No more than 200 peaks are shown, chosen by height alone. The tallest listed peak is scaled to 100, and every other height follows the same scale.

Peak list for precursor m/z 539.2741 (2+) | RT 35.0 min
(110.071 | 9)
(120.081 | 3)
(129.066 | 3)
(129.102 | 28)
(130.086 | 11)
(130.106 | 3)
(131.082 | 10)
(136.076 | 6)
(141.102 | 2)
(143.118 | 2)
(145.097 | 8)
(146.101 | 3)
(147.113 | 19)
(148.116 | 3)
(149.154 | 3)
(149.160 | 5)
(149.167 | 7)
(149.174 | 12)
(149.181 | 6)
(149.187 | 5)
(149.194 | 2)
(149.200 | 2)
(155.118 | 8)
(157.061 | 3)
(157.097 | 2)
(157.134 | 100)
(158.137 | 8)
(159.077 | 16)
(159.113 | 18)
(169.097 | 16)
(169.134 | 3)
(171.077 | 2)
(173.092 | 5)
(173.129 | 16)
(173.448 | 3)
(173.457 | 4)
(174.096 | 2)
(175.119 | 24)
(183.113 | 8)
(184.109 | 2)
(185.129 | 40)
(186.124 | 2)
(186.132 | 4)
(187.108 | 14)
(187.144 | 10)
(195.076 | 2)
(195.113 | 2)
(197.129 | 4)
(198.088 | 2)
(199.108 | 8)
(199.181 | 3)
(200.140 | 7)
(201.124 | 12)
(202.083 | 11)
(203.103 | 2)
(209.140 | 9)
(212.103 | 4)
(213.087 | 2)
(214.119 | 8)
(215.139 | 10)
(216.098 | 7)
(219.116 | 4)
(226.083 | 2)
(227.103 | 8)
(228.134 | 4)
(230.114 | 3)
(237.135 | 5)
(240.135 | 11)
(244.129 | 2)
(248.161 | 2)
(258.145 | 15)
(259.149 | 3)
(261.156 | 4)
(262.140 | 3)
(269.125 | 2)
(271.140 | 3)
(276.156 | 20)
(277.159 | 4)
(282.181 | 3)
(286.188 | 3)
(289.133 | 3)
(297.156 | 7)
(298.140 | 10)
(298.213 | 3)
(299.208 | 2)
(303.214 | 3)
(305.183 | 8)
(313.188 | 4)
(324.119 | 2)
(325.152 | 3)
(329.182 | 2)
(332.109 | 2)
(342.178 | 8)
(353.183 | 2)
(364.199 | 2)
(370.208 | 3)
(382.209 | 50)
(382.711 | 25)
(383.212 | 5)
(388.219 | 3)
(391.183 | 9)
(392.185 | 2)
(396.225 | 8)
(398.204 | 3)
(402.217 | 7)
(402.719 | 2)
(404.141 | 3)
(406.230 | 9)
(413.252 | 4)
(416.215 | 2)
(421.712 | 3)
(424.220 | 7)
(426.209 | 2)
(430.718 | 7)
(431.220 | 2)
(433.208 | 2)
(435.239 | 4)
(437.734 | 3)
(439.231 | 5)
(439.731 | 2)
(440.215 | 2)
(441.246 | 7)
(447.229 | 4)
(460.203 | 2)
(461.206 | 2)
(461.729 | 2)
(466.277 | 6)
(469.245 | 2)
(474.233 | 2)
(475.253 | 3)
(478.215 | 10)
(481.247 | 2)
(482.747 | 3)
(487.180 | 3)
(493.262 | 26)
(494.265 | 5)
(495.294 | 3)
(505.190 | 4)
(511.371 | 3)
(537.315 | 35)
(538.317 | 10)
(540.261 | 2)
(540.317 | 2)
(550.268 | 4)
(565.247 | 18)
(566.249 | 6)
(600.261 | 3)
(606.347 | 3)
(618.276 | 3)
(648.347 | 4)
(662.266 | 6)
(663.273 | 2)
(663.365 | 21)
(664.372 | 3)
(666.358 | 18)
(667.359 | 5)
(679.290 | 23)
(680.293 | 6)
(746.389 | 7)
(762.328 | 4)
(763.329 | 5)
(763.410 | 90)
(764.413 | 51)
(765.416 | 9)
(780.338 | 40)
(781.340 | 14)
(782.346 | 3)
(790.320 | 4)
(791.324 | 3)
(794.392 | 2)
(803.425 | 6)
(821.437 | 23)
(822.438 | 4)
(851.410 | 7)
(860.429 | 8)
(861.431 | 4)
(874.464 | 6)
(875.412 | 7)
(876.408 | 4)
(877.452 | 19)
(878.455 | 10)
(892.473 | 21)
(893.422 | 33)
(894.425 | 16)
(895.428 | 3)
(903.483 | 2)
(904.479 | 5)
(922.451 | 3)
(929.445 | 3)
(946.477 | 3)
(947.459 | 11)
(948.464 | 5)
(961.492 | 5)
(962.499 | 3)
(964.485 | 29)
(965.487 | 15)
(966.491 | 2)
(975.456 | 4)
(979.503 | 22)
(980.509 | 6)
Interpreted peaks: 147.113 = y1, 276.156 = y2, 391.183 = y3, 478.215 = y4, 565.247 = y5, 679.290 = y6, 780.338 = y7, 893.422 = y8, 185.129 = b2, 298.213 = b3, 129.102 = y1-18, 130.086 = y1-17, 258.145 = y2-18, 460.203 = y4-18, 662.266 = y6-17, 762.328 = y7-18, 875.412 = y8-18, 495.294 = b5-18, 157.134 = a2, 329.182 = LTN internal, 332.109 = SDE internal, 404.141 = NSSD internal, 416.215 = LTNS internal, 130.106 = y1-18 isotope, 148.116 = y1 isotope, 158.137 = a2 isotope, 186.132 = b2 isotope, 259.149 = y2-18 isotope, 277.159 = y2 isotope, 392.185 = y3 isotope, 566.249 = y5 isotope, 663.273 = y6-17 isotope, 680.293 = y6 isotope, 781.340 = y7 isotope, 782.346 = y7 2nd isotope, 876.408 = y8-18 isotope, 894.425 = y8 isotope, 895.428 = y8 2nd isotope
Candidate peptides: {"AILTNSSDEK": "very strong, 99%"}
Modified residues: none; Error: -1.2 ppm; Cleavages seen: 8 of 9; Source protein: DNA-directed DNA polymerase (dnaE, D5RAV6); Position in protein: 139-148
Likely co-fragmented peptide: ISNPEAYKR, charge 2, m/z 539.29; its peaks: 175.119 = y1, 201.124 = b2, 303.214 = y2, 466.277 = y3, 537.315 = y4, 666.358 = y5, 763.410 = y6, 877.452 = y7, 964.485 = y8

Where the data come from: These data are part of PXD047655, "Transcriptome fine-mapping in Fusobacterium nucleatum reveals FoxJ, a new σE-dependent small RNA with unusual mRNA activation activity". Taxon: Fusobacterium nucleatum subsp. nucleatum ATCC 23726. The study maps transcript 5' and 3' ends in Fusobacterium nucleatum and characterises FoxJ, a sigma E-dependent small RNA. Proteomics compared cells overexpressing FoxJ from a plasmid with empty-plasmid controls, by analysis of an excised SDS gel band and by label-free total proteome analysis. The sample: strain: ATCC 23726; material: cells; genome: NZ_CP028109.1. Cleavage enzyme: trypsin. Fragment spectra were generated by HCD and measured on Orbitrap Fusion.